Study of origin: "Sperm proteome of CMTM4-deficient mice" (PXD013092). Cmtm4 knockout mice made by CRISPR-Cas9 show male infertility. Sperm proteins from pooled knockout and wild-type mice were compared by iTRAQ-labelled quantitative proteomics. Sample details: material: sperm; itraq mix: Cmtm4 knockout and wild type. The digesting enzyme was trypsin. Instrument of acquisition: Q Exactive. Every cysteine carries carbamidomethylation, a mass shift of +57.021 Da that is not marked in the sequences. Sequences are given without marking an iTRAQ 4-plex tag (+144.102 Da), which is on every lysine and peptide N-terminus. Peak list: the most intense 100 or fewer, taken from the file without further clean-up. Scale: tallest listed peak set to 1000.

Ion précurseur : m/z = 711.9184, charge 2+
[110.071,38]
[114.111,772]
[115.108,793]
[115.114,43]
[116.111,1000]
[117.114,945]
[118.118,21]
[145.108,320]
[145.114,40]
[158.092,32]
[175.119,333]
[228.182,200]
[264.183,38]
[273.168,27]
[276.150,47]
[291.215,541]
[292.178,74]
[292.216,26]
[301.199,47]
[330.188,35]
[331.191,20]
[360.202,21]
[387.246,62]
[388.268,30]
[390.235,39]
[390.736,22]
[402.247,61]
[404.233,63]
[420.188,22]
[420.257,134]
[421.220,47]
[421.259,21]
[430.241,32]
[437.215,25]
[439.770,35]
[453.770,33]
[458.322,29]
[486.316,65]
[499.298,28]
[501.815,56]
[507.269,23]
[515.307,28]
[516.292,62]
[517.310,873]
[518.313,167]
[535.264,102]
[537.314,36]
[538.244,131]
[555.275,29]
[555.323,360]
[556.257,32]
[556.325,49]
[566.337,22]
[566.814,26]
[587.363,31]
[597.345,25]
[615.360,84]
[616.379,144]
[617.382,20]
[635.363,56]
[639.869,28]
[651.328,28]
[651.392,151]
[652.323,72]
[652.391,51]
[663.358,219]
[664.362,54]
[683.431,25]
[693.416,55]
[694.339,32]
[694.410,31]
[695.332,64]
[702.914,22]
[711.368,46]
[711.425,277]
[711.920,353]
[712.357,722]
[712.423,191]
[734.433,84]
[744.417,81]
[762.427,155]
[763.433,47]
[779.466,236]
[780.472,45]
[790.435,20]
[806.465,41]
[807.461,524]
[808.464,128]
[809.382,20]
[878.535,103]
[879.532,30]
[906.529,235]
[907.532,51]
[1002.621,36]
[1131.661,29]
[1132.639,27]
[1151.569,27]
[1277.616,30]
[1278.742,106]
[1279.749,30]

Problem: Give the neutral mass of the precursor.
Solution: Computed: 1421.822 Da. Method: (m/z − 1.00728) × 2.

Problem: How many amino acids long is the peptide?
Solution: A total of 8 residues.

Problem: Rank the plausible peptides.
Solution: FENKVPEK [0.99]

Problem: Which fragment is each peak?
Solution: 116.111 is tag reporter | 117.114 is tag reporter | 517.310 is y3 | 115.108 is tag reporter | 114.111 is tag reporter | 291.215 is y1 | 807.461 is b4 | 711.920 is precursor++ | 145.108 is cleaved tag | 779.466 is a4 | 906.529 is b5 | 712.423 is precursor++ iso1 | 518.313 is y3 iso1 | 616.379 is y4 | 420.257 is y2 | 808.464 is b4 iso1 | 878.535 is a5 | 535.264 is b3 | 615.360 is int. ENKV | 292.178 is b1 | 486.316 is int. NKV | 404.233 is b4++ | 516.292 is int. ENK | 387.246 is int. NK | 402.247 is y2-H2O | 501.815 is y6++ | 907.532 is b5 iso1 | 421.220 is b2 | 780.472 is a4 iso1 | 115.114 is tag reporter | 264.183 is a1 | 1002.621 is y6 | 453.770 is b5++ | 879.532 is a5 iso1 | 1131.661 is y7 | 499.298 is y3-H2O | 566.814 is b7++ | 292.216 is y1 iso1 | 507.269 is a3 | 702.914 is precursor-H2O++ | 566.337 is y7++ | 421.259 is y2 iso1 | 118.118 is tag reporter iso1 | 790.435 is b4-NH3 | 617.382 is y4 iso1